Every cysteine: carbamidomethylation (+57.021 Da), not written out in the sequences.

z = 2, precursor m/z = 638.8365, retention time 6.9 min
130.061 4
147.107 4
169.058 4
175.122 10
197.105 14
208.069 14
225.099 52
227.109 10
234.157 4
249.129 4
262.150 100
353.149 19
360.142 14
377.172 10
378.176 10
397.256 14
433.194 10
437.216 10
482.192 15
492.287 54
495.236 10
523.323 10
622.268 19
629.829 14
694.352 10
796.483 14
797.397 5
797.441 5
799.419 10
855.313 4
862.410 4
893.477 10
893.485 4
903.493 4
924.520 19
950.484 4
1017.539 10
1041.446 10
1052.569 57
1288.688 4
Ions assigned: 397.256 y3 +HLK, 924.520 y8, 1052.569 y9 +Q, 225.099 b2 +SH, 482.192 b4 +QE, 694.352 b6 +LV, 862.410 b8-H2O, 197.105 a2, 629.829 precursor-H2O²⁺, 437.216 internal EGHL
ID: SHQELVEGHLK
Probability correct: 98%
PTMs: none
Formula: C55H89N17O18
Calculated monoisotopic mass: 1275.6571 Da
Matched intensity: 35%
Bond coverage: 5 of 10
Observed mass: 1275.658 Da
Stretches of unproven order: S1-H2, L5-V6, E7-G8, H9-K11

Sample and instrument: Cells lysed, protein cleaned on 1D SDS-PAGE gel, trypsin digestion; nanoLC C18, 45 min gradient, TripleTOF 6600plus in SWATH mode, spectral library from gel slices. Conditions of this sample: organism: Schwanniomyces etchellsii; strain: CECT 11406; material: yeast cells. The enzyme used for digestion was trypsin. Run on TripleTOF 6600+.